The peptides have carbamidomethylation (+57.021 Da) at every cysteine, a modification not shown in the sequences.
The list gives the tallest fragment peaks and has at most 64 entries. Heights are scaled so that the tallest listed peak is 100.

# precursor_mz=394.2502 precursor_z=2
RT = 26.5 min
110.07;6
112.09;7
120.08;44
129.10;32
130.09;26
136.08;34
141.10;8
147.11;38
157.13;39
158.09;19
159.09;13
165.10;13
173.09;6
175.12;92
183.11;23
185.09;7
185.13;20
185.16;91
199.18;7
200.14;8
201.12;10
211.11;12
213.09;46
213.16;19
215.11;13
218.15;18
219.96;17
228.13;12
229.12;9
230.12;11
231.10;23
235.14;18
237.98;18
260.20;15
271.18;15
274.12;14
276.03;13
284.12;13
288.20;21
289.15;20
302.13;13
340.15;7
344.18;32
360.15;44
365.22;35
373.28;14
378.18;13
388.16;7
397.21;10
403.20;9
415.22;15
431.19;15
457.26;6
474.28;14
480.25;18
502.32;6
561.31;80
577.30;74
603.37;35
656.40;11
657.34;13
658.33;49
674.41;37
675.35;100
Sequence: LATELIK
Match confidence: good
Also possible: none
PTMs: none
Formula: C36H66N8O11
Cleavages seen: 6 of 6
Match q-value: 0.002
Measured neutral mass: 786.486 Da
Residues the ladder does not order: none
What each peak is: 157.13 a(2), 147.11 y(1), 674.41 y(6), 603.37 y(5), 129.10 y(1)-H2O, 130.09 y(1)-NH3, 185.13 b(2), 415.22 b(4), 260.20 y(2), 373.28 y(3), 656.40 y(6)-H2O, 397.21 b(4)-H2O, 502.32 y(4)

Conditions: The peptides result from digestion with trypsin. Instrument: Q Exactive; fragmentation: HCD.